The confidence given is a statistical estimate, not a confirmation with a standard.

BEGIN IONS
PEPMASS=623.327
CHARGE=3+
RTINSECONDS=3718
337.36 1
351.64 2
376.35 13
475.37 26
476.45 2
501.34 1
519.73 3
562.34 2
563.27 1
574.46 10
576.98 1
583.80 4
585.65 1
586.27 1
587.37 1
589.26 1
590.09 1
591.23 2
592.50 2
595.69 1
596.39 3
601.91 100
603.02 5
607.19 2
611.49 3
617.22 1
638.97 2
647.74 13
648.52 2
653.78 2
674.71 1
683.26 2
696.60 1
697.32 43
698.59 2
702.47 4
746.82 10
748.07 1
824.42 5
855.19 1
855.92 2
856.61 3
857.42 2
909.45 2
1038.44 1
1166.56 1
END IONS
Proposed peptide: [+229.1629]-EAAC[+57.0215]TM[+15.9949]EQQVVK[+229.1629]
Conf.: 99%
Modifications: a TMT 6/10/11-plex tag on the N-terminus, carbamidomethylation on C4, oxidation on M6 and a TMT 6/10/11-plex tag on K12 | Calculated monoisotopic mass: 1866.9585 Da | Share of listed intensity explained: 43% | Cleavages seen: 6 of 11 | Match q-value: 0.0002 | Source protein: Calcium load-activated calcium channel (PAPYR_5230, A0ABQ8UKJ5) | Protein positions: 51-62 | Measured neutral mass: 1866.959 Da | Residues the ladder does not order: E1-M6
Annotated peaks: y1+ = 376.35, y2+ = 475.37, y2+ M+1 = 476.45, b7++ = 519.73, y3+ = 574.46, b8++ = 583.80, b9-H2O++ = 638.97, b9++ = 647.74, b10++ = 697.32, y4+ = 702.47, b6+ = 909.45, b7+ = 1038.44, b8+ = 1166.56

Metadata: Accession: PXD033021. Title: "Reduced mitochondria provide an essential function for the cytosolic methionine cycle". The sample derives from Paratrimastix pyriformis. Sample details: material: cells; tmt channels: differential centrifugation subcellular fractions (LOPIT). Digested with trypsin. Tandem mass spectra were obtained on Orbitrap Fusion by means of CID fragmentation. Fragment tolerance: 0.5 m/z.